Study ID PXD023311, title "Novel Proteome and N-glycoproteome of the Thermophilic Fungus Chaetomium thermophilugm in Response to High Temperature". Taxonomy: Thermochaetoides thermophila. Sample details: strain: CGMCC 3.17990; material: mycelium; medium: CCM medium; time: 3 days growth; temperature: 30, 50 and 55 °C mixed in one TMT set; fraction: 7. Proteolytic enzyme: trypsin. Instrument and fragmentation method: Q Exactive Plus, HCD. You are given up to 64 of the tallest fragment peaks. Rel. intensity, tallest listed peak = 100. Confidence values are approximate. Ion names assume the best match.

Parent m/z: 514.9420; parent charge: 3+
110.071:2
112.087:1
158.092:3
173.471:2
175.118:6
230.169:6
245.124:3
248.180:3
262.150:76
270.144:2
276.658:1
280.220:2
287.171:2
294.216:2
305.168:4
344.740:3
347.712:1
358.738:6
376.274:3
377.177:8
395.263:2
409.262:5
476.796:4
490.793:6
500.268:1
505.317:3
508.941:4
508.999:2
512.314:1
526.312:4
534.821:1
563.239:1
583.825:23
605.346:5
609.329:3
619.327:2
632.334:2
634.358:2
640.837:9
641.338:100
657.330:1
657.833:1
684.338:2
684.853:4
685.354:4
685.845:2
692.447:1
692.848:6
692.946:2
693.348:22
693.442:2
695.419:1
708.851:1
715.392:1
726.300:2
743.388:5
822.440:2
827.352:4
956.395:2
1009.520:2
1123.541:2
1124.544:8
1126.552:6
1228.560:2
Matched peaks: [(175.118, "y1 +R"), (262.150, "y2 +S"), (377.177, "y3 +D"), (563.239, "y5 +AD"), (726.300, "y6 +Y"), (827.352, "y7 +T"), (956.395, "y8 +E"), (294.216, "b1++ +[+229.1629]-K[+229.1629]"), (358.738, "b2++ +E"), (409.262, "b3++ +T"), (490.793, "b4++ +Y"), (526.312, "b5++ +A"), (583.825, "b6++ +D"), (641.338, "b7++ +D"), (684.853, "b8++ +S"), (158.092, "y1-NH3"), (245.124, "y2-NH3"), (632.334, "b7-H2O++"), (508.941, "p-H2O+++"), (112.087, "imm R-NH3"), (230.169, "intact tag"), (685.354, "b8++ M+1")]
Proposed sequence: [+229.1629]-K[+229.1629]ETYADDSR
Assignment confidence: 0.99
Modified residues: a TMT 6/10/11-plex tag on the N-terminus and a TMT 6/10/11-plex tag on K1
Elemental formula: C60[13C]8H109N15[15N]2O23
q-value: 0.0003
Protein's organism: Chaetomium thermophilum
Measured neutral mass: 1541.804 Da
Residues whose order the peaks leave open: none